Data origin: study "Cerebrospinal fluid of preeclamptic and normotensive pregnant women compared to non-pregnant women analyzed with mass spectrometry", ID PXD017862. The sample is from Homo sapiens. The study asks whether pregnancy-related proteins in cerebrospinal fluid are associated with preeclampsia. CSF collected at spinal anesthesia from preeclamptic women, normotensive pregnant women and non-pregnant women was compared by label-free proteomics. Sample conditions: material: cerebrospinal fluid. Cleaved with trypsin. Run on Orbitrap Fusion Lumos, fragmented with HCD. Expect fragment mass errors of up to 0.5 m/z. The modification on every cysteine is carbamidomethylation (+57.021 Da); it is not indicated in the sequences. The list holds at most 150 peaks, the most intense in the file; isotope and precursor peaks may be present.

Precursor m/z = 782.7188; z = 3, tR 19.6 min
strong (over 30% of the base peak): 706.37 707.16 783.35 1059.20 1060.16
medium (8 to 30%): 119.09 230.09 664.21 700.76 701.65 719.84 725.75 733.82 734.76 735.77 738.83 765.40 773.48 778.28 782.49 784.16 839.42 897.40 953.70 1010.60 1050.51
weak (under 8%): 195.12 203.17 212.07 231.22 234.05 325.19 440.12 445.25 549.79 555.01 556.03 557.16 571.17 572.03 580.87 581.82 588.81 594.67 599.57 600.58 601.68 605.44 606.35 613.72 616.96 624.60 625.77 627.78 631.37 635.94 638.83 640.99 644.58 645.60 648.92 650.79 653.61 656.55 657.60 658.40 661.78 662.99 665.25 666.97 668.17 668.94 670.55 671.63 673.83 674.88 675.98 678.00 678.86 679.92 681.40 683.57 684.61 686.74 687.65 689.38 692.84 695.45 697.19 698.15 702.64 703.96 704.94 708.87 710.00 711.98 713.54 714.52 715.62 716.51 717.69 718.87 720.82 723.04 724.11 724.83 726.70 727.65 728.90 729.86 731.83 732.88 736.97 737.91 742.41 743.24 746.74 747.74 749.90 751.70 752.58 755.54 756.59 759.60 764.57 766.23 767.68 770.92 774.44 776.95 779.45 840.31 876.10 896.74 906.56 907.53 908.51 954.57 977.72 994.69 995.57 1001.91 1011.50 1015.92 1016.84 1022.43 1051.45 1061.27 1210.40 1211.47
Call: TQPNLDN(+0.98)CPFHDQPHLKRK, probability 0.40; else TQPNLDNCPFHDQ(+0.98)PHLKRK, probability 0.35
The doubt is over which residue is modified.
Explained peaks (top candidate):
681.40  y5
778.28  y6
839.42  y13 2+
897.40  y14 2+
953.70  y15 2+
1010.60  y16 2+
1059.20  y17 2+
706.37  y17 3+
230.09  b2
664.21  y5-NH3
1050.51  y17-NH3 2+ or y17-H2O 2+